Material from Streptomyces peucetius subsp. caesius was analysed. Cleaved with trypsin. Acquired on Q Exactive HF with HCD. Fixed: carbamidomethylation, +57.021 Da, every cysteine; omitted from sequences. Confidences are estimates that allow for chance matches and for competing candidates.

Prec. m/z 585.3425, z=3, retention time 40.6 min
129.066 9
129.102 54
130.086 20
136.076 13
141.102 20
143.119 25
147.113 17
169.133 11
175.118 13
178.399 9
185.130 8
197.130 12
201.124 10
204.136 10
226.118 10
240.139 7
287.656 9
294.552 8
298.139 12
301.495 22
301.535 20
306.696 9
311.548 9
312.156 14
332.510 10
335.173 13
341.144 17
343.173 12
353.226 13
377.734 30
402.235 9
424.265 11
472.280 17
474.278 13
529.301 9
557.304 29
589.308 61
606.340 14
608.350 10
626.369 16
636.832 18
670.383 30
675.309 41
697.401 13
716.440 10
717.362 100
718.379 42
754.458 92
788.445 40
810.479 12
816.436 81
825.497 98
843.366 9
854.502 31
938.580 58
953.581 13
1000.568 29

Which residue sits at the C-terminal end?
K, that is, lysine.

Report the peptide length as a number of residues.
Its length is 16 residues.

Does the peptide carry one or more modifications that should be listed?
Negative.

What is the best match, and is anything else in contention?
- RLGFDQVIAPVRPSAK	almost certain, 99%

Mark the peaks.
129.102	y1-H2O
130.086	y1-NH3
147.113	y1
169.133	internal PV-CO
185.130	internal IA
197.130	internal PV
201.124	y2-NH3
377.734	y7++
402.235	y4
424.265	internal APVR
474.278	b4
589.308	b5
608.350	internal PVRPSA
717.362	b6
754.458	y7
788.445	a7
816.436	b7
825.497	y8
938.580	y9
1000.568	b9
Likely interfering peptide: RADTLILAVKPQDMGK (3+), giving y2 204.136, y3 335.173, b3 343.173, b5 557.304, y6 675.309, b9 953.581